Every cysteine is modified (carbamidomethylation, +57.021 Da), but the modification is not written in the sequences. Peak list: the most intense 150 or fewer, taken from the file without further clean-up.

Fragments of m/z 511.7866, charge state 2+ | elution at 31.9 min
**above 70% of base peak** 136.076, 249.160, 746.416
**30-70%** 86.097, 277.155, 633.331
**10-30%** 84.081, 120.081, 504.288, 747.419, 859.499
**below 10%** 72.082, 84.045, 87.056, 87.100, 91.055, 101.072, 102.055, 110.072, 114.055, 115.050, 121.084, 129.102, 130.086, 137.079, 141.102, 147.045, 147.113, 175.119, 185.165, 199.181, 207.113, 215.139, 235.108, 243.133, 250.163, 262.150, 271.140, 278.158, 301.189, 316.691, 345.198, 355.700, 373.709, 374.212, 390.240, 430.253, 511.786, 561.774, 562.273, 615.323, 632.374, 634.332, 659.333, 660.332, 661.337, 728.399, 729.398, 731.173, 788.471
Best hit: YLLEK[GG]SR (confidence 98%)
Modifications: a diglycine remnant of ubiquitin on K5
Calculated monoisotopic mass: 1021.5556 Da
Precursor mass error: +2.9 ppm
Share of listed intensity explained: 84%
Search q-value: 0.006
Specificity: one end was not made by the enzyme
Order not fixed by the main ion series: none
What each peak is: y1 (175.119) | y2 (262.150) | y3 (504.288) | y4 (633.331) | y5 (746.416) | y5++ (373.709) | y6 (859.499) | y6++ (430.253) | b2 (277.155) | b3 (390.240) | y4-H2O (615.323) | y5-H2O (728.399) | a2 (249.160) | prec++ (511.786) | internal LE-CO (215.139) | internal LE (243.133) | Imm-E-H2O (84.045) | Imm-L/I (86.097) | Imm-E (102.055) | Imm-Y (136.076) | Imm-L/I M+1 (87.100) | Imm-Y M+1 (137.079) | a2 M+1 (250.163) | b2 M+1 (278.158) | y5++ M+1 (374.212) | y4 M+1 (634.332) | y5-H2O M+1 (729.398) | y5 M+1 (747.419)

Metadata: organism=Mus musculus. Protease for the digest: trypsin. Instrument: Q Exactive (fragmentation by HCD).